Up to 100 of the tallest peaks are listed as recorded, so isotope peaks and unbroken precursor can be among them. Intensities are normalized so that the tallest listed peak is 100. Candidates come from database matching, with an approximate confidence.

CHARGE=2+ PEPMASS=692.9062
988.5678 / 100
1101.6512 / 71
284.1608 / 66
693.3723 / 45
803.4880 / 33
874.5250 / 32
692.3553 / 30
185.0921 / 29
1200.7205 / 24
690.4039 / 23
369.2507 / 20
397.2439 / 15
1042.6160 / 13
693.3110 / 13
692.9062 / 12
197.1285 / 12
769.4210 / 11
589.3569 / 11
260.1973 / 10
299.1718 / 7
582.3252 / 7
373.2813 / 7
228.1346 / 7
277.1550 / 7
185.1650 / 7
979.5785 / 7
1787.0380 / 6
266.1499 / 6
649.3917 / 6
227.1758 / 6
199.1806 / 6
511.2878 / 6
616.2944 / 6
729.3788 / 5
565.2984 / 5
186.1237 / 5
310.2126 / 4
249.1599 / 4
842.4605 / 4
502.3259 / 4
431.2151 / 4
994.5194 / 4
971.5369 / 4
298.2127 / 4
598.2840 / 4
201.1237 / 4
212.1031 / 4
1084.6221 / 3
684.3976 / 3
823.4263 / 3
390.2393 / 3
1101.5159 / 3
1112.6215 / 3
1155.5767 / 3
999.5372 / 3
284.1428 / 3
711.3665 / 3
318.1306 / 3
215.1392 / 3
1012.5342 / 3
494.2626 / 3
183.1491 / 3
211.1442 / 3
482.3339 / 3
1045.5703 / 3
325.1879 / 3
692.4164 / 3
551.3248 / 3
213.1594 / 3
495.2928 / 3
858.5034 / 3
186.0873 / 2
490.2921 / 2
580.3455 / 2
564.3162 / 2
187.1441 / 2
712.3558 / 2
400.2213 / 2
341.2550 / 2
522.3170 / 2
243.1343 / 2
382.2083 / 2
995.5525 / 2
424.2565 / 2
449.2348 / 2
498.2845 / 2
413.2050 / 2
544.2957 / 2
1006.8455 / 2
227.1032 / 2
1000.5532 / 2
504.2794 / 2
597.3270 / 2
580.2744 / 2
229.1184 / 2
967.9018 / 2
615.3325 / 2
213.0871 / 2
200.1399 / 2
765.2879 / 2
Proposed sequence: SPVINALTSEILK, confident
Mods: none
Chemical formula: C62H109N15O20
Bond coverage: 11 of 12
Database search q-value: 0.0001
Protein: Lon protease homolog, mitochondrial (PIM1, P36775)
Species: Saccharomyces cerevisiae
Measured neutral mass: 1383.798 Da
Annotation:
185.09: b2
185.17: int VI-CO
186.09: int NA
187.14: int LT-CO
197.13: int PV
199.18: int IL-CO
200.14: int IN-CO
213.16: int VI
215.14: int LT
227.18: int IL
228.13: int IN
243.13: int EI
260.20: y2
266.15: b3-H2O
284.16: b3
299.17: int INA
310.21: int PVI
318.13: int TSE
369.25: a4
373.28: y3
397.24: b4
400.22: int NALT
424.26: int PVIN
431.22: int LTSE
494.26: b5-NH3
495.29: int PVINA
502.33: y4
511.29: b5
551.32: y10++
564.32: b6-H2O
565.30: b6-NH3
582.33: b6
589.36: y5
649.39: y12++
684.40: p-NH3++
690.40: y6
692.91: p++
803.49: y7
874.53: y8
971.54: y9-NH3
988.57: y9
994.52: b10-H2O
1012.53: b10
1084.62: y10-NH3
1101.65: y10
1200.72: y11

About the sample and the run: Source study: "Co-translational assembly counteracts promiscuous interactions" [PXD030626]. The material is from Saccharomyces cerevisiae. The study asks whether structural motifs in yeast nucleoporins drive co-translational assembly of nuclear pore subcomplexes. Quantitative mass spectrometry of StrepII-tagged Nsp1 pull-downs compared complex composition between Nup57 wild-type and Nup57 mutant strains (alpha-beta domain deletion and CCS1 chimeras with Nup82). Experimental condition: material: affinity pull-down eluate. The digesting enzyme was trypsin. The experiment used Orbitrap Fusion Lumos as its mass spectrometer. Charge deconvolution was applied to those fragments whose charge was readable.